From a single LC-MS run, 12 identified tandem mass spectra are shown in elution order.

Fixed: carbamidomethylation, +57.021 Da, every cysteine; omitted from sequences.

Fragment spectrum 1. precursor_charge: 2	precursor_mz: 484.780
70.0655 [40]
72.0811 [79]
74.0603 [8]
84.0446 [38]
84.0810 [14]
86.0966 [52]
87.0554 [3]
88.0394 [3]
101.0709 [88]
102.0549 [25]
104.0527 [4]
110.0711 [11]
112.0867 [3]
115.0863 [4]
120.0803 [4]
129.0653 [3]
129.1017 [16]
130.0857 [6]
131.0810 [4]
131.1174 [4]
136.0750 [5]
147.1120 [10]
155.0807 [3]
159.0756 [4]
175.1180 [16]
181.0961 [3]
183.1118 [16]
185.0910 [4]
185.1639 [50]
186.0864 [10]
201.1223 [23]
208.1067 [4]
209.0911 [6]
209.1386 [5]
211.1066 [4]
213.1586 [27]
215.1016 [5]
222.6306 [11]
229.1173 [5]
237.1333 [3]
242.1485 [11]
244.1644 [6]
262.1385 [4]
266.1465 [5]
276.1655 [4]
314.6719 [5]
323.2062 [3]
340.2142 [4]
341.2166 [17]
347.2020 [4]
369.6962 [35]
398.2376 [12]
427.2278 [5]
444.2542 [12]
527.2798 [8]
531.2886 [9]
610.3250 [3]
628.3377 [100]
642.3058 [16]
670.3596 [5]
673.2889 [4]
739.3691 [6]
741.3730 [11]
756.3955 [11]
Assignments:
- 175.1180: y(1) +R
- 276.1655: y(2) +T
- 347.2020: y(3) +A
- 444.2542: y(4) +P
- 222.6306: y(4)++
- 531.2886: y(5) +S
- 266.1465: y(5)++
- 628.3377: y(6) +P
- 314.6719: y(6)++
- 756.3955: y(7) +Q
- 213.1586: b(2) +VL
- 341.2166: b(3) +Q
- 427.2278: y(4)-NH3
- 610.3250: y(6)-H2O
- 739.3691: y(7)-NH3
- 369.6962: y(7)-H2O++
- 323.2062: b(3)-H2O
- 185.1639: a(2)
- 185.0910: internal PS
- 242.1485: internal LQ
- 70.0655: Imm-P
- 72.0811: Imm-V
- 74.0603: Imm-T
- 84.0446: Imm-Q-NH3
- 86.0966: Imm-L/I
- 101.0709: Imm-Q
- 112.0867: Imm-R-NH3
Sequences that fit: {"VLQPSPATR": "99%"}
Probably co-isolated: EVVDEGPPK (2+, m/z 485.25): y(1) 147.1120, b(2) 229.1173, y(2) 244.1644, y(4) 398.2376, y(5) 527.2798, y(6) 642.3058, y(7) 741.3730

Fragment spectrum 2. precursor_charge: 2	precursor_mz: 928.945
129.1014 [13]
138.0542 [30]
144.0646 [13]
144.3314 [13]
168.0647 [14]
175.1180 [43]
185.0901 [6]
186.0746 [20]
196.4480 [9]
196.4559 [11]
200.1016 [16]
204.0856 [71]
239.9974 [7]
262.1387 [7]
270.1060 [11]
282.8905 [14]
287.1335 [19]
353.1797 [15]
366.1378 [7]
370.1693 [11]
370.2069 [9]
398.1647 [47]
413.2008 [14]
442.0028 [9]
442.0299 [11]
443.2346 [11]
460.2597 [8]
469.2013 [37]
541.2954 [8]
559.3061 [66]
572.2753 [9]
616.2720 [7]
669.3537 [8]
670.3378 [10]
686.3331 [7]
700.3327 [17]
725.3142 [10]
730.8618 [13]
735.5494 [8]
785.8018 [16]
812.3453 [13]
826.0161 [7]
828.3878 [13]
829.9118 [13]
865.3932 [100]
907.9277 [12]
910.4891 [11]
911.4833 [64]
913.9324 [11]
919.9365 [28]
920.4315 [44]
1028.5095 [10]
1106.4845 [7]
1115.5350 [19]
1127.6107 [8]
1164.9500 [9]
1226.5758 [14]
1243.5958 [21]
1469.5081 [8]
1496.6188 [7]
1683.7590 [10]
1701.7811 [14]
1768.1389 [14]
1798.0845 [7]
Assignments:
- 175.1180: y(1) +R
- 460.2597: y(3) +RE
- 829.9118: y(14)++
- 270.1060: b(3) +(pyro)-QSA
- 398.1647: b(4) +Q
- 469.2013: b(5) +A
- 725.3142: b(7) +QQ
- 812.3453: b(8) +S
- 287.1335: y(2)-NH3
- 443.2346: y(3)-NH3
- 572.2753: y(4)-NH3
- 700.3327: y(5)-NH3
- 828.3878: y(6)-NH3
- 1028.5095: y(8)-NH3
- 1115.5350: y(9)-NH3
- 1243.5958: y(10)-NH3
- 686.3331: y(11)-NH3++
- 370.1693: a(4)
- 919.9365: prec-H2O++
- 920.4315: prec-NH3++
- 370.2069: internal LQQ
Sequences that fit: {"(pyro)-QSAQAQQSSLQQERER": "99%"}

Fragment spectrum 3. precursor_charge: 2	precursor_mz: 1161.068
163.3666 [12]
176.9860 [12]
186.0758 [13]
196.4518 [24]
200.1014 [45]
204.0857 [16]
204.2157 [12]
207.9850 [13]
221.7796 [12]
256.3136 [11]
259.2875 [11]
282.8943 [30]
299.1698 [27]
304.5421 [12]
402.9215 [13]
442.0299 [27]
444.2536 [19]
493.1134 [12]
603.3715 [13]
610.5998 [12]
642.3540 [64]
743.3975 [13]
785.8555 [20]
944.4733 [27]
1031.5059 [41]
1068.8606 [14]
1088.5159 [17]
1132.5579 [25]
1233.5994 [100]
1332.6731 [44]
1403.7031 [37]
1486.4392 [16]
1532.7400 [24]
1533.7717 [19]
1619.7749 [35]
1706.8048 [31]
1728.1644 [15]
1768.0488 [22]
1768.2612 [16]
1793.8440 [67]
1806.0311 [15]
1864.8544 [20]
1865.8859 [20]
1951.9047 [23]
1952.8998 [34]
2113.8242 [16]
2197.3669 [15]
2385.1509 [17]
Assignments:
- 444.2536: y(4)
- 642.3540: y(6) +PT
- 743.3975: y(7) +T
- 944.4733: y(9) +SN
- 1031.5059: y(10) +S
- 1132.5579: y(11) +T
- 1233.5994: y(12) +T
- 1332.6731: y(13) +V
- 1403.7031: y(14) +A
- 1532.7400: y(15) +E
- 1619.7749: y(16) +S
- 1706.8048: y(17) +S
- 1793.8440: y(18) +S
- 1951.9047: y(20) +SA
- 200.1014: b(2) +AQ
- 299.1698: b(3) +V
- 1088.5159: b(12)
- 1952.8998: y(20) isotope
Sequences that fit: {"AQVASASSSEAVTTSSNTPTPATR": "99%"}

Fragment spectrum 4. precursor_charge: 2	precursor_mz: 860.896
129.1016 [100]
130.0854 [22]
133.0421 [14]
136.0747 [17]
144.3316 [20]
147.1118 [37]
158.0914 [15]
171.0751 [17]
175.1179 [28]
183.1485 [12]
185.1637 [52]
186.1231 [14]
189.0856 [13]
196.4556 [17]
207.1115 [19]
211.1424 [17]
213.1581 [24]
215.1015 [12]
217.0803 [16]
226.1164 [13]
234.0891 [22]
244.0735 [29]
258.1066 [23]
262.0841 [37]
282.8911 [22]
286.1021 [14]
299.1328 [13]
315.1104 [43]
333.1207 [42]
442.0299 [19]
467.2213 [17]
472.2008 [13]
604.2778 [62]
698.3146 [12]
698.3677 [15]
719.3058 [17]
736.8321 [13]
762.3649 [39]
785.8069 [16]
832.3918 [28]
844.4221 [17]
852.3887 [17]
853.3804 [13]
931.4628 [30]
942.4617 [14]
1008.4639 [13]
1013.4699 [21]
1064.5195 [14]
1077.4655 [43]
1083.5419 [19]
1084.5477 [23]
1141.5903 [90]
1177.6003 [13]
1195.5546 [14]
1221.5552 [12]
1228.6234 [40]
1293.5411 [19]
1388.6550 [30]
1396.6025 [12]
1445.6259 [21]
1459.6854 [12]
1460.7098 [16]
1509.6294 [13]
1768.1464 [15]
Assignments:
- 175.1179: y(1) +R
- 467.2213: y(3) +YE
- 604.2778: y(4) +H
- 719.3058: y(5) +D
- 832.3918: y(6) +L
- 931.4628: y(7) +V
- 1141.5903: y(9) +PI
- 1228.6234: y(10) +S
- 1388.6550: y(11) +C
- 1459.6854: y(12) +A
- 262.0841: b(2) +CT
- 333.1207: b(3) +A
- 158.0914: y(1)-NH3
- 244.0735: b(2)-H2O
- 315.1104: b(3)-H2O
- 133.0421: a(1)
- 234.0891: a(2)
- 136.0747: Imm-Y
Sequences that fit: {"CTACSPIVLDHYER": "99%"}

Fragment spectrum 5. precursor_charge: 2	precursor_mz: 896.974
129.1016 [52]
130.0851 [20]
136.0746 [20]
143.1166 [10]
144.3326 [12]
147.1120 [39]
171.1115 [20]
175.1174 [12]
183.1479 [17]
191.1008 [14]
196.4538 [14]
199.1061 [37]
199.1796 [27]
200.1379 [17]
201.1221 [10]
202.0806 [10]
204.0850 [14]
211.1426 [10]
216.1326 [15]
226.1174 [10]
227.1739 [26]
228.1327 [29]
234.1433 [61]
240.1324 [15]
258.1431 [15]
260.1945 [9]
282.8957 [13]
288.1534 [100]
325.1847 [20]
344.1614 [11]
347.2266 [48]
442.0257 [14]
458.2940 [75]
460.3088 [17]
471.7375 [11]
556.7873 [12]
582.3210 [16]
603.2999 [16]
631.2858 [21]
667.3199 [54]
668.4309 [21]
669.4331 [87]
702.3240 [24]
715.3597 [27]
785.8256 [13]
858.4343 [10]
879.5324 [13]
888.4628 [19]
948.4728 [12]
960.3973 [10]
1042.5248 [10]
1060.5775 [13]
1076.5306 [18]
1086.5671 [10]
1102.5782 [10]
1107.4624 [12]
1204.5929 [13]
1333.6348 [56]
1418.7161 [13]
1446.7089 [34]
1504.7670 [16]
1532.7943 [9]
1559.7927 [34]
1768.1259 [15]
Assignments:
- 147.1120: y(1) +K
- 234.1433: y(2) +S
- 347.2266: y(3) +L
- 460.3088: y(4) +I
- 227.1739: b(2) +IL
- 948.4728: b(8)
- 1076.5306: b(9) +Q
- 1204.5929: b(10) +Q
- 1333.6348: b(11) +E
- 667.3199: b(11)++
- 1446.7089: b(12) +I
- 1559.7927: b(13) +L
- 129.1016: y(1)-H2O
- 130.0851: y(1)-NH3
- 216.1326: y(2)-H2O
- 199.1796: a(2)
- 1418.7161: a(12)
- 888.4628: prec-NH3++
Sequences that fit: {"ILFSSRDEQQEILSK": "99%"}

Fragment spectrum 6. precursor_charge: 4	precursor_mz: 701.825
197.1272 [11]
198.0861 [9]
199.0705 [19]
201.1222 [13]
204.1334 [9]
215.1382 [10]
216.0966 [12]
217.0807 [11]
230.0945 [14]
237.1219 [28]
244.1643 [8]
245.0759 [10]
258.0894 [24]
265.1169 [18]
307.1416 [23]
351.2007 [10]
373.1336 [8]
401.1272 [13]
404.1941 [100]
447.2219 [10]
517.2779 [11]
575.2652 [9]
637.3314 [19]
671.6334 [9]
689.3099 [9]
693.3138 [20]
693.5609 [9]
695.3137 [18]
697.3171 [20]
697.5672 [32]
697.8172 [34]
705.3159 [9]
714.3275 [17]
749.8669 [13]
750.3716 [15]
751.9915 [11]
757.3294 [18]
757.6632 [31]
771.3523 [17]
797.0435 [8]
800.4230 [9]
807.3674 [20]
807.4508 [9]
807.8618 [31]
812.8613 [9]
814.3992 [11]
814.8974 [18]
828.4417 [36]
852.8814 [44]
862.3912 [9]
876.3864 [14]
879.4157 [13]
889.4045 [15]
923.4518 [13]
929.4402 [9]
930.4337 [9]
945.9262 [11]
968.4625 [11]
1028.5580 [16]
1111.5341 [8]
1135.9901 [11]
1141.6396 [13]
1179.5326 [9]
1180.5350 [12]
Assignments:
- 307.1416: y(2) +CK
- 404.1941: y(3) +P
- 517.2779: y(4) +I
- 889.4045: y(7) +NEE
- 945.9262: y(15)++
- 714.3275: y(17)+++ +HL
- 216.0966: b(2) +QS
- 198.0861: b(2)-H2O
- 199.0705: b(2)-NH3
- 401.1272: b(4)-NH3
- 807.3674: b(14)-H2O++
- 807.8618: b(14)-NH3++
- 876.3864: b(15)-NH3++
- 1135.9901: b(19)-NH3++
- 697.3171: prec-H2O++++
- 697.5672: prec-NH3++++
- 373.1336: internal NEE
- 697.8172: prec-NH3++++ isotope
Sequences that fit: {"QSSDFVHLGRYPEDHFNEEIPCK": "90%"}

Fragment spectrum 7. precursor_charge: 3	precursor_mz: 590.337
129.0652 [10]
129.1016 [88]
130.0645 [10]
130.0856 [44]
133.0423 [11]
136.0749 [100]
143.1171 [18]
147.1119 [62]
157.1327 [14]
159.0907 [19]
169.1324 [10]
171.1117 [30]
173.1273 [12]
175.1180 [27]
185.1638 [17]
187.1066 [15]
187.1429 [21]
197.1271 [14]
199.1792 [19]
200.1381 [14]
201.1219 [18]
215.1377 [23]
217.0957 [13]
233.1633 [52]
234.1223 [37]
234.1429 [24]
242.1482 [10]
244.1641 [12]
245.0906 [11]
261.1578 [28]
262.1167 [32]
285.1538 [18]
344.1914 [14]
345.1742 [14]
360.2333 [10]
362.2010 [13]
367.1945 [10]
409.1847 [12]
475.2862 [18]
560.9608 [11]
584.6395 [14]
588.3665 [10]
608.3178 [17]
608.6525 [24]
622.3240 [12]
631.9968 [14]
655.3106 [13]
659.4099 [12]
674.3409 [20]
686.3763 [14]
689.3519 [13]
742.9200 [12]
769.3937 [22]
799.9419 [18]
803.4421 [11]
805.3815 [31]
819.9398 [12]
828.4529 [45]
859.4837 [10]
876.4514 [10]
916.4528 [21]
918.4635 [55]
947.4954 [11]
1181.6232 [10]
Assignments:
- 147.1119: y(1) +K
- 234.1429: y(2) +S
- 362.2010: y(3) +Q
- 475.2862: y(4) +L
- 588.3665: y(5) +L
- 659.4099: y(6) +A
- 859.4837: y(8) +AE
- 686.3763: y(12)++
- 742.9200: y(13)++ +I
- 799.9419: y(14)++ +N
- 828.4529: y(15)++ +G
- 171.1117: b(2) +LG
- 285.1538: b(3) +N
- 1181.6232: b(11)
- 129.1016: y(1)-H2O
- 130.0856: y(1)-NH3
- 344.1914: y(3)-H2O
- 345.1742: y(3)-NH3
- 819.9398: y(15)-NH3++
- 143.1171: a(2)
Sequences that fit: {"LGNINRLEAEALLQSK": "99%"}

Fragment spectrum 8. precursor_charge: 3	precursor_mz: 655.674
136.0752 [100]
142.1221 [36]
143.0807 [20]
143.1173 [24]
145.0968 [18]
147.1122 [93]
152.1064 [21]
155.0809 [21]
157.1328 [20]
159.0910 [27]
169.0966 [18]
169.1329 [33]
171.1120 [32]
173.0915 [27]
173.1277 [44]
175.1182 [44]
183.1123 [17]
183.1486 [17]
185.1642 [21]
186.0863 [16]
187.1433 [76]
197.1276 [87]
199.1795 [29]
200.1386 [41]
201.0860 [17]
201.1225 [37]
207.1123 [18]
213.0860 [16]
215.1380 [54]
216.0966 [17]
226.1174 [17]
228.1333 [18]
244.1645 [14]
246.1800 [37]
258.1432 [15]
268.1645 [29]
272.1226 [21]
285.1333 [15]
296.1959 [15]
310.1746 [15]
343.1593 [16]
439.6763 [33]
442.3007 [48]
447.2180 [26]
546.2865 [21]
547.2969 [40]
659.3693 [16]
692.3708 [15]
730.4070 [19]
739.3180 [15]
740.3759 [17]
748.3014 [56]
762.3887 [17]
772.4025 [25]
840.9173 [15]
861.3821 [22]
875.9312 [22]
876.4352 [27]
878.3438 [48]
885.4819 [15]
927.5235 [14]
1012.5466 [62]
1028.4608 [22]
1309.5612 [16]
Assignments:
- 147.1122: y(1) +K
- 246.1800: y(2) +V
- 173.1277: y(3)++ +V
- 442.3007: y(4) +P
- 1012.5466: y(8)
- 740.3759: y(12)++
- 875.9312: y(15)++ +AAE
- 215.1380: b(2) +LT
- 197.1276: b(2)-H2O
- 268.1645: b(3)-H2O
- 187.1433: a(2)
- 272.1226: internal AAE
- 296.1959: internal PVV
- 343.1593: internal AAEA
- 136.0752: Imm-Y
- 876.4352: y(15)++ isotope
Sequences that fit: {"LTAAEAMQHPYFYPVVK": "90%"}

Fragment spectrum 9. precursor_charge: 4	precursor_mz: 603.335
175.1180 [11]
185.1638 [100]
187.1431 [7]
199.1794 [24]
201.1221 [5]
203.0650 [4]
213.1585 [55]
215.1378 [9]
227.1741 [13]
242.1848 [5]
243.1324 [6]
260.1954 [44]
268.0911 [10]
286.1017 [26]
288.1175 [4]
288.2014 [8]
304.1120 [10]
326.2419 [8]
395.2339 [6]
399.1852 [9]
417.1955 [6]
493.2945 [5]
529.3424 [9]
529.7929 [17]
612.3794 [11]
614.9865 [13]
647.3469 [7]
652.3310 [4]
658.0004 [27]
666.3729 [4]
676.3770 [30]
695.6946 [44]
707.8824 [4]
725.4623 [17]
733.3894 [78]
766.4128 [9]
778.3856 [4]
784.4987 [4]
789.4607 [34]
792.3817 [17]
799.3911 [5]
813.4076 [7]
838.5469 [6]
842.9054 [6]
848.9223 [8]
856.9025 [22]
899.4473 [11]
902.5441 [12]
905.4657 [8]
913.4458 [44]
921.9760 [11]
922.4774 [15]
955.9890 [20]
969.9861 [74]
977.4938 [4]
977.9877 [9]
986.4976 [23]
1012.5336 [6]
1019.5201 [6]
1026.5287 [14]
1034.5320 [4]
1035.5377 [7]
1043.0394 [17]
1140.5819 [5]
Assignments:
- 260.1954: y(2) +LK
- 529.7929: y(9)++
- 707.8824: y(12)++ +RAE
- 921.9760: y(16)++
- 614.9865: y(16)+++
- 986.4976: y(17)++ +E
- 658.0004: y(17)+++
- 1043.0394: y(18)++ +L
- 695.6946: y(18)+++
- 733.3894: y(19)+++ +I
- 766.4128: y(20)+++ +V
- 213.1585: b(2) +LV
- 326.2419: b(3) +I
- 242.1848: y(2)-H2O
- 977.4938: y(17)-H2O++
- 977.9877: y(17)-NH3++
- 1034.5320: y(18)-NH3++
- 185.1638: a(2)
- 199.1794: internal IL-CO
- 215.1378: internal LE-CO
- 227.1741: internal IL
- 243.1324: internal LE
- 922.4774: y(16)++ isotope
Sequences that fit: {"LVILEGELERAEERAEIAELK": "90%"}

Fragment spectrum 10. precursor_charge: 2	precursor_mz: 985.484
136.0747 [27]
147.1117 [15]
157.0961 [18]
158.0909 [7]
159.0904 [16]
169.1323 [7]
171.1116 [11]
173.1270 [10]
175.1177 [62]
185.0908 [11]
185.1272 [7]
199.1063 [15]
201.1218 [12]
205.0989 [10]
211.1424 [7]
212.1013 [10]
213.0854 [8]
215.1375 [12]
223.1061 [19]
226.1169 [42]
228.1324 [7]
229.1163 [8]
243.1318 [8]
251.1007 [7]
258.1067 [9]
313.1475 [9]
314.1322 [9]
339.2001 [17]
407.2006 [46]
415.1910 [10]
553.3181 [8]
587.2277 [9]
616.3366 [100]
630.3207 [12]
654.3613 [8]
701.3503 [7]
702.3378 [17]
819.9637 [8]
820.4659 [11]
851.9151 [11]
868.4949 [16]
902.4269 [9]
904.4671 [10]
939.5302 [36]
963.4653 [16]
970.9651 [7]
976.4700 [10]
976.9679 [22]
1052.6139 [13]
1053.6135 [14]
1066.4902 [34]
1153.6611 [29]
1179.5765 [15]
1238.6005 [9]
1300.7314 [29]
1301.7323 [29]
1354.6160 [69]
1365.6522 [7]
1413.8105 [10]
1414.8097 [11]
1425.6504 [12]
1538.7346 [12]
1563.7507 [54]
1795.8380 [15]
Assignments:
- 175.1177: y(1) +R
- 616.3366: y(5)
- 1066.4902: y(9)
- 1179.5765: y(10) +I
- 1365.6522: y(11) +W
- 1563.7507: y(13) +PT
- 251.1007: b(2) +SY
- 407.2006: b(3) +R
- 904.4671: b(7)
- 1354.6160: b(11)
- 1425.6504: b(12) +A
- 1538.7346: b(13) +I
- 1795.8380: b(15) +QE
- 158.0909: y(1)-NH3
- 415.1910: y(3)-NH3
- 851.9151: y(14)-NH3++
- 223.1061: a(2)
- 976.4700: prec-H2O++
- 976.9679: prec-NH3++
- 171.1116: internal IG
- 185.1272: internal AI
- 199.1063: internal PT
- 258.1067: internal QE
- 136.0747: Imm-Y
- 159.0904: Imm-W
Sequences that fit: {"SYRPTWIGMFDAIQER": "99%"}

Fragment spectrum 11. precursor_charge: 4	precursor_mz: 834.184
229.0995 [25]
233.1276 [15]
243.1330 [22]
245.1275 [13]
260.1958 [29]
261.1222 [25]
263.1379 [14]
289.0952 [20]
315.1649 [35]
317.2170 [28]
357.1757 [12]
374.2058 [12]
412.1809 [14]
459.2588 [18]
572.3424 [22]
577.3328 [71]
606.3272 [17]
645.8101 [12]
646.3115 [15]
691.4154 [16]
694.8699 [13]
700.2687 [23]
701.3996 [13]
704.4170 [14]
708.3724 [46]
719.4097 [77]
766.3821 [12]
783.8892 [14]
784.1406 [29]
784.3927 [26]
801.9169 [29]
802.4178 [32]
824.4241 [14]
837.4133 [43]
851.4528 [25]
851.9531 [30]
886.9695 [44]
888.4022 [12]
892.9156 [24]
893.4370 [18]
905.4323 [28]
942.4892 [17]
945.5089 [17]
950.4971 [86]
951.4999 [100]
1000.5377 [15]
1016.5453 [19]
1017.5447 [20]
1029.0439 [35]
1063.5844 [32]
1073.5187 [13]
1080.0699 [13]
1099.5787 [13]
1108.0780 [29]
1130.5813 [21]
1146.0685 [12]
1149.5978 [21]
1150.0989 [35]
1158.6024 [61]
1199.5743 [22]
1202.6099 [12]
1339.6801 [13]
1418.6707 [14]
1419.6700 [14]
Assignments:
- 260.1958: y(2) +IK
- 704.4170: y(6)
- 694.8699: y(12)++
- 801.9169: y(14)++ +VD
- 851.4528: y(15)++ +V
- 886.9695: y(16)++ +A
- 1000.5377: y(18)++ +VQ
- 1029.0439: y(19)++ +G
- 1108.0780: y(21)++ +GT
- 1158.6024: y(22)++ +T
- 315.1649: b(3) +SLN
- 905.4323: b(8)
- 802.4178: y(7)-NH3
- 942.4892: y(17)-NH3++
- 1149.5978: y(22)-H2O++
- 888.4022: b(8)-NH3
- 357.1757: internal NLE
- 851.9531: y(15)++ isotope
- 1150.0989: y(22)-H2O++ isotope
Sequences that fit: {"SLNLESNFITGTGVQAVVDALRDNDTLTEIK": "90%"}

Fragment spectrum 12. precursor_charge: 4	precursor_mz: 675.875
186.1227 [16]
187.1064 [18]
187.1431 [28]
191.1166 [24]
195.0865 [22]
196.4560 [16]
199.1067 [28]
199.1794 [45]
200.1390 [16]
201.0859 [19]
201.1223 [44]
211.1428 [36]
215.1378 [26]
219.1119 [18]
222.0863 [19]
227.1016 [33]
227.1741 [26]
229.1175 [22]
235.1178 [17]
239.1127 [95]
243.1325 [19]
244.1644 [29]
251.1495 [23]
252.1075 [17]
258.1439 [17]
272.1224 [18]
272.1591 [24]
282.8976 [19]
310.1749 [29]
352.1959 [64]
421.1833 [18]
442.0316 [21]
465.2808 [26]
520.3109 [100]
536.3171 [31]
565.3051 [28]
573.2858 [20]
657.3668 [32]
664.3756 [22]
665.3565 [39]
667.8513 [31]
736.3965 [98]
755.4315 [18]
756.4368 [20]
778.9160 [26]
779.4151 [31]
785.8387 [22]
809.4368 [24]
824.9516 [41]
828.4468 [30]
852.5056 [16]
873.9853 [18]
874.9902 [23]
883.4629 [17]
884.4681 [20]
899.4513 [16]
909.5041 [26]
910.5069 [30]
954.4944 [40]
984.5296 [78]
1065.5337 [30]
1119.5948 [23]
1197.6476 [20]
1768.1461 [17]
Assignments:
- 310.1749: y(2) +YK
- 520.3109: y(4) +PL
- 657.3668: y(5) +H
- 756.4368: y(6) +V
- 984.5296: y(8) +PM
- 1197.6476: y(10) +NV
- 667.8513: y(11)++ +H
- 873.9853: y(15)++
- 909.5041: y(16)++ +A
- 239.1127: b(2) +TH
- 352.1959: b(3) +L
- 465.2808: b(4) +L
- 536.3171: b(5) +A
- 665.3565: b(6) +E
- 736.3965: b(7) +A
- 883.4629: b(8) +F
- 954.4944: b(9) +A
- 809.4368: b(15)++
- 187.1064: internal VS
- 191.1166: internal AF-CO
- 199.1794: internal LL-CO
- 201.0859: internal AE
- 201.1223: internal SL
- 211.1428: internal PL
- 219.1119: internal AF
- 227.1741: internal LL
- 235.1178: internal HP
- 251.1495: internal HL
- 252.1075: internal HN
- 258.1439: internal AVS
- 272.1224: internal AEA
Sequences that fit: {"THLLAEAFAVSLLHNVPMVHPLYK": "99%"}

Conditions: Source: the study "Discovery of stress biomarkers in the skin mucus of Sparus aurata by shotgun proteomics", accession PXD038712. Sample species: Sparus aurata. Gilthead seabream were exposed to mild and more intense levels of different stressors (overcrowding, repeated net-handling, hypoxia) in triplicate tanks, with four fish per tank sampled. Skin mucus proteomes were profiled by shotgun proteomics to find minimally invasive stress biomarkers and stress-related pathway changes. Sample details: material: skin mucus; treatment: hypoxia. The proteins had been digested by trypsin. For these measurements the instrument was Q Exactive.